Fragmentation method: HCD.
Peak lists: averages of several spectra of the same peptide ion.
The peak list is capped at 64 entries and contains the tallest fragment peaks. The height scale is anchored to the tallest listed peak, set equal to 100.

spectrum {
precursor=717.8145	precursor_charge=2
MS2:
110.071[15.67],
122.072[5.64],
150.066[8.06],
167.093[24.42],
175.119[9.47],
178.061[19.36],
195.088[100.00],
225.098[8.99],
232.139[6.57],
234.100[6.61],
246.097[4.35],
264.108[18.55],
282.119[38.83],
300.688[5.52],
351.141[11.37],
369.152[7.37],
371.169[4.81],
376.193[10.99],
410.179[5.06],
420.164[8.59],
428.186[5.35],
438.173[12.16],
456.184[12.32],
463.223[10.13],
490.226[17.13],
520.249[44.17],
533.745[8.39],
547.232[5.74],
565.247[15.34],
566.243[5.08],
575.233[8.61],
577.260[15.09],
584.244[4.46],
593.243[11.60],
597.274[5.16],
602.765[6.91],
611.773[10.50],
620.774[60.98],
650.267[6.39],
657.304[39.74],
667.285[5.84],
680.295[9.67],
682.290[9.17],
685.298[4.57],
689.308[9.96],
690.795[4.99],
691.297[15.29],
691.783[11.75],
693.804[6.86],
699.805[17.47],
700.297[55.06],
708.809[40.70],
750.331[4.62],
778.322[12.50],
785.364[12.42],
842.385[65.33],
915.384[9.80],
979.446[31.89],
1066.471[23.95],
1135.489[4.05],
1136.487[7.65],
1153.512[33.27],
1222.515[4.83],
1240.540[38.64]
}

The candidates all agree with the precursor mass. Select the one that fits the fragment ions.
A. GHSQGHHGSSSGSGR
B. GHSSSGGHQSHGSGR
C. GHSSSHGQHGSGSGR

C, which is GHSSSHGQHGSGSGR.

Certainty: high
Fragment ions:
110.071	immonium H
167.093	a2
175.119	y1
195.088	b2
225.098	int. HS
232.139	y2
264.108	b3-18
282.119	b3
351.141	b4-18
369.152	b4
376.193	y4
410.179	int. SHGQ
428.186	a5
438.173	b5-18
456.184	b5
463.223	y5
490.226	y10^2+
520.249	y6
533.745	y11^2+
565.247	a6
566.243	a6 isotope
575.233	b6-18
577.260	y12^2+
593.243	b6
611.773	y13-18^2+
620.774	y13^2+
650.267	b7
657.304	y7
680.295	y14-18^2+
689.308	y14^2+
708.809	parent-18^2+
750.331	a8
778.322	b8
785.364	y8
842.385	y9
915.384	b9
979.446	y10
1066.471	y11
1135.489	y12-18
1136.487	y12-17
1153.512	y12
1222.515	y13-18
1240.540	y13